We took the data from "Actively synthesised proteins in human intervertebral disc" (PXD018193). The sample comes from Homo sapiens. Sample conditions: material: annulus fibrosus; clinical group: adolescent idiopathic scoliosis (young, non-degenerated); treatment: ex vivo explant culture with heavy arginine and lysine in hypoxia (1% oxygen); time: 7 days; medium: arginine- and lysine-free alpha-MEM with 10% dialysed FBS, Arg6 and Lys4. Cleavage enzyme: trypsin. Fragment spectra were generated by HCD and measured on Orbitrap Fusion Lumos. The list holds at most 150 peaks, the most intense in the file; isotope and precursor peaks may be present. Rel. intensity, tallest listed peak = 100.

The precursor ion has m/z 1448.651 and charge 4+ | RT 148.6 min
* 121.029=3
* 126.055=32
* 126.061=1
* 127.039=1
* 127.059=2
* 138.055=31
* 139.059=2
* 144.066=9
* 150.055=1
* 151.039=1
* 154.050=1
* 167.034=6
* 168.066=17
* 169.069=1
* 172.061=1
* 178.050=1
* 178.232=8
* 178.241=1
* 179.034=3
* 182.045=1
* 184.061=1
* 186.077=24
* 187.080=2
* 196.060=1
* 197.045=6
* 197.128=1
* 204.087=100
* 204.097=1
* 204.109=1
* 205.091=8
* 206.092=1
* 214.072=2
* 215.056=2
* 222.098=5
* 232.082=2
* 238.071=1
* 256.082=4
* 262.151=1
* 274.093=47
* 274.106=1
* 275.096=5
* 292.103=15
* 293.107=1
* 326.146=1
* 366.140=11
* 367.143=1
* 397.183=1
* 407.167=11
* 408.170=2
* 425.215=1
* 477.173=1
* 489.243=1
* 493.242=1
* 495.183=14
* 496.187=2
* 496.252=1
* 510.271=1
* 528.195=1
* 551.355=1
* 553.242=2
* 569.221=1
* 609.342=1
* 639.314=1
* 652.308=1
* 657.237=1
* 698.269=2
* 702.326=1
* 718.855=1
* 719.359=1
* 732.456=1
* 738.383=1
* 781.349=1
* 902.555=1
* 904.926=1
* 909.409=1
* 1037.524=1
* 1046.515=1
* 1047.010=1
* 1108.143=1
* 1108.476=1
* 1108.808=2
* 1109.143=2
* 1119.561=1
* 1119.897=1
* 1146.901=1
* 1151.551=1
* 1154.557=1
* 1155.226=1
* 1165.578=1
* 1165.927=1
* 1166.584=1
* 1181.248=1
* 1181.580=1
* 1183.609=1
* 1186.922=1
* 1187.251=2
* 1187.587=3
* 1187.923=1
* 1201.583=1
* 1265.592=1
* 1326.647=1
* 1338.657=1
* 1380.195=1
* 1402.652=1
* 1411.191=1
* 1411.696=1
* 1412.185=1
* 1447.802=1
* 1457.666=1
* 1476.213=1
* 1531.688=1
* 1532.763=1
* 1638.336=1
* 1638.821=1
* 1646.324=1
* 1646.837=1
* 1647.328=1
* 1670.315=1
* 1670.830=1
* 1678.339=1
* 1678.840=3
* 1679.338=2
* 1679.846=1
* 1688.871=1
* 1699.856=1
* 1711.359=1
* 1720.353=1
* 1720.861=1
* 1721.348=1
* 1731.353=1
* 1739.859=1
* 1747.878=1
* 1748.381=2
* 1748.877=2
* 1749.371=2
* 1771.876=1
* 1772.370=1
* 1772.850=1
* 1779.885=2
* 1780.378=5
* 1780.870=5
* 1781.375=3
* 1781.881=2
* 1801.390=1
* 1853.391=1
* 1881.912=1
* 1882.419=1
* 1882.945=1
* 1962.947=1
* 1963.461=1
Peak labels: none
Match: no peptide assigned
Neutral mass: 5790.575 Da